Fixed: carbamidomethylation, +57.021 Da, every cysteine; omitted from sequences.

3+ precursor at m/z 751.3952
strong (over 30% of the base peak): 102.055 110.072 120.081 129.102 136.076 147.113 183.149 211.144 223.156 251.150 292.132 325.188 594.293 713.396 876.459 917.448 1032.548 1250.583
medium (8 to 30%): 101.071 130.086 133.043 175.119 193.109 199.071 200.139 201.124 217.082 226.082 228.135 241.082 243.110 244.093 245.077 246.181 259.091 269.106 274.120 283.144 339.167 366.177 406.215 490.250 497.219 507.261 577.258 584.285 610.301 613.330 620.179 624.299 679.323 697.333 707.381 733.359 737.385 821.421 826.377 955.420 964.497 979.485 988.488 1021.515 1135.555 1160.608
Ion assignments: a2 183.149, imm. E 102.055, y6 713.396, imm. Y 136.076, b2 211.144, b3 325.188, y9 1032.548, y7 876.459, y1-H2O 129.102, y1 147.113, y10 1160.608, b6 624.299, imm. Q 101.071, y1-NH3 130.086, y17²⁺ 964.497, b9 979.485, y18²⁺ 1021.515, b7 737.385
Top hit: PINPSDINQLQGVYPSRPEK (secure)
Theoretical neutral mass: 2251.1597 Da; Precursor mass error: +1.8 ppm; Explained intensity: 37%; Protein: Enoyl-[acyl-carrier-protein] reductase, mitochondrial (ETR1, P38071); Location: 60-79; Organism: Saccharomyces cerevisiae; Observed mass: 2251.164 Da; Peptide ends: one end was not made by the enzyme; Residues the ladder does not order: P1-I2, P4-D6, N8-Q9, G12-V13, P15-E19

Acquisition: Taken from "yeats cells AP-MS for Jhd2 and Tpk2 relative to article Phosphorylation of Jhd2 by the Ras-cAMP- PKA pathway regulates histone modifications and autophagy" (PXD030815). Sample organism: Saccharomyces cerevisiae. Conditions of this sample: material: affinity-purified protein complexes from cell lysate; medium: YPD rich medium; time: grown to OD600 1.0; extract: anti-FLAG or IgG bead affinity purification, on-bead trypsin digest. The sample was digested using trypsin. These are HCD spectra acquired on Q Exactive HF.